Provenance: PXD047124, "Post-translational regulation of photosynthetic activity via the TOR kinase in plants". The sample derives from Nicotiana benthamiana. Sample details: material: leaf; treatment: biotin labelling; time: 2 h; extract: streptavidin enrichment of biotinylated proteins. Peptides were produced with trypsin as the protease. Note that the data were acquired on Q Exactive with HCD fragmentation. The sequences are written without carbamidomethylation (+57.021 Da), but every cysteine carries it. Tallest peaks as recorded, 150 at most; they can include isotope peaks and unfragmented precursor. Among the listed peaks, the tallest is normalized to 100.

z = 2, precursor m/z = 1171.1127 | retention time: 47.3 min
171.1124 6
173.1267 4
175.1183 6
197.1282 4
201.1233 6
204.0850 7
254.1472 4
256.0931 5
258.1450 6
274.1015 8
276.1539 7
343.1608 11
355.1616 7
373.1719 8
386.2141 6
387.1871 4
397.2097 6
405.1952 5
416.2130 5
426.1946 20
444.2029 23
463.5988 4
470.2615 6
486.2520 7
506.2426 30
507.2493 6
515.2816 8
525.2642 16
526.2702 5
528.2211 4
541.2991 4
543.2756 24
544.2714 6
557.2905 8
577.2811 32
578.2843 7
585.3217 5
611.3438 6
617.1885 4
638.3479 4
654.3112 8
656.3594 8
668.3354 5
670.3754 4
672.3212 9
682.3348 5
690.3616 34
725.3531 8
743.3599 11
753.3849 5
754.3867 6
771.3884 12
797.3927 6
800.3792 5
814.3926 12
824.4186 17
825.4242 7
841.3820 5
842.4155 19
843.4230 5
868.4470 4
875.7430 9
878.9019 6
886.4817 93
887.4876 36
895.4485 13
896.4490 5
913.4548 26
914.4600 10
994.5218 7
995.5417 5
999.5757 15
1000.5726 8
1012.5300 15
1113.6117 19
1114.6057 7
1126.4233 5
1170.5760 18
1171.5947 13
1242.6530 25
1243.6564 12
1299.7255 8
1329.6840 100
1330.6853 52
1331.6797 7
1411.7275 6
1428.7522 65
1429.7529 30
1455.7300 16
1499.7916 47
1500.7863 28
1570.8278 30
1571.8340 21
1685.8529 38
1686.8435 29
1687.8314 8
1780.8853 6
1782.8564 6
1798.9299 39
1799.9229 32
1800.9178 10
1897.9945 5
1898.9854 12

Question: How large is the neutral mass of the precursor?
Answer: Multiplying (m/z − 1.00728) by 2 gives a neutral mass of 2340.211 Da.

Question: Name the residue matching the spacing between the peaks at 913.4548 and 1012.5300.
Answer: For a gap of 99.0752, the match is valine (V), with residue mass 99.0684.

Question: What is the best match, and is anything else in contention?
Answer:
1. AVGDTVLDAAVSENLPVLATEEK (prob. 99%)

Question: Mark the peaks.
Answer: 171.1124: b2 | 173.1267: int. TV-CO | 197.1282: int. PV | 201.1233: int. TV | 256.0931: int. GDT-H2O | 258.1450: y2-H2O | 274.1015: int. GDT | 276.1539: y2 | 343.1608: b4 | 373.1719: int. VGDT | 387.1871: y3-H2O | 405.1952: y3 | 416.2130: a5 | 426.1946: b5-H2O | 444.2029: b5 | 506.2426: y4 | 507.2493: y4 iso1 | 515.2816: a6 | 525.2642: b6-H2O | 526.2702: b6-H2O iso1 | 543.2756: b6 | 577.2811: y5 | 578.2843: y5 iso1 | 638.3479: b7-H2O | 656.3594: b7 | 690.3616: y6 | 753.3849: b8-H2O | 771.3884: b8 | 824.4186: b9-H2O | 825.4242: b9-H2O iso1 | 842.4155: b9 | 843.4230: b9 iso1 | 886.4817: y8 | 887.4876: y8 iso1 | 895.4485: b10-H2O | 896.4490: b10-H2O iso1 | 913.4548: b10 | 914.4600: b10 iso1 | 994.5218: b11-H2O | 999.5757: y9 | 1000.5726: y9 iso1 | 1012.5300: b11 | 1113.6117: y10 | 1114.6057: y10 iso1 | 1242.6530: y11 | 1243.6564: y11 iso1 | 1329.6840: y12 | 1330.6853: y12 iso1 | 1331.6797: y12 iso2 | 1411.7275: y13-NH3 | 1428.7522: y13 | 1429.7529: y13 iso1 | 1455.7300: b15 | 1499.7916: y14 | 1500.7863: y14 iso1 | 1570.8278: y15 | 1571.8340: y15 iso1 | 1685.8529: y16 | 1686.8435: y16 iso1 | 1798.9299: y17 | 1799.9229: y17 iso1 | 1800.9178: y17 iso2 | 1897.9945: y18 | 1898.9854: y18 iso1

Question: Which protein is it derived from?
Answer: UPF0603 protein At1g54780, chloroplastic (LOC104223792, A0A1U7W4S0, Nicotiana sylvestris), residues 200 to 222; the same sequence is also encoded elsewhere (other genes: 1).

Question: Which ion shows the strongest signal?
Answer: The ion at m/z 1329.6840 is y12, corresponding to the last 12 residues (SENLPVLATEEK), charge 1+.